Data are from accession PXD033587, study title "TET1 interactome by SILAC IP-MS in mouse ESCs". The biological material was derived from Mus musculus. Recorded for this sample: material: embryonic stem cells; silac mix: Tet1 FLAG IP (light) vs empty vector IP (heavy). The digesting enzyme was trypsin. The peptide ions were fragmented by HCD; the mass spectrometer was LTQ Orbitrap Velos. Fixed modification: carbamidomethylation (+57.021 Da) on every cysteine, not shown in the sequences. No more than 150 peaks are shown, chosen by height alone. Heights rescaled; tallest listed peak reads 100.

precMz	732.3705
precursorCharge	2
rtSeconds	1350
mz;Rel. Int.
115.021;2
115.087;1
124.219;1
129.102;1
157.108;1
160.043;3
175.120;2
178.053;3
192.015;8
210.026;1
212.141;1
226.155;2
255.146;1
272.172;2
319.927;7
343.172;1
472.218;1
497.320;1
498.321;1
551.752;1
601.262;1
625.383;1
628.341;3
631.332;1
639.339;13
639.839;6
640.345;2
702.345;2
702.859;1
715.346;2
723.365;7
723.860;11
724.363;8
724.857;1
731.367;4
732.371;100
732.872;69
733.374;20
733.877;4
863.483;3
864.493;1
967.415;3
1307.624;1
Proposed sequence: ADREEHTQPKPR, secure, 99%
Modifications: none; Chemical formula: C60H98N22O21; Monoisotopic mass: 1462.7277 Da; Mass error: -0.8 ppm; Matched intensity: 85%; Bond coverage: 8 of 11; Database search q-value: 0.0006; Protein: LIM domain and actin-binding protein 1 (Lima1, Q9ERG0); Species: Mus musculus
Assignments: y(1)-H2O at 157.108; y(1) at 175.120; internal PK at 226.155; y(2)-NH3 at 255.146; y(2) at 272.172; b(3) at 343.172; b(4) at 472.218; y(4) at 497.320; y(4) M+1 at 498.321; b(5) at 601.262; y(5) at 625.383; y(10) 2+ at 639.339; y(10) 2+ M+1 at 639.839; y(10) 2+ M+2 at 640.345; p-H2O 2+ at 723.365; p-NH3 2+ at 723.860; p-NH3 2+ M+1 at 724.363; p 2+ at 732.371; p 2+ M+1 at 732.872; p 2+ M+2 at 733.374; p 2+ M+3 at 733.877; y(7) at 863.483; y(7) M+1 at 864.493; b(8) at 967.415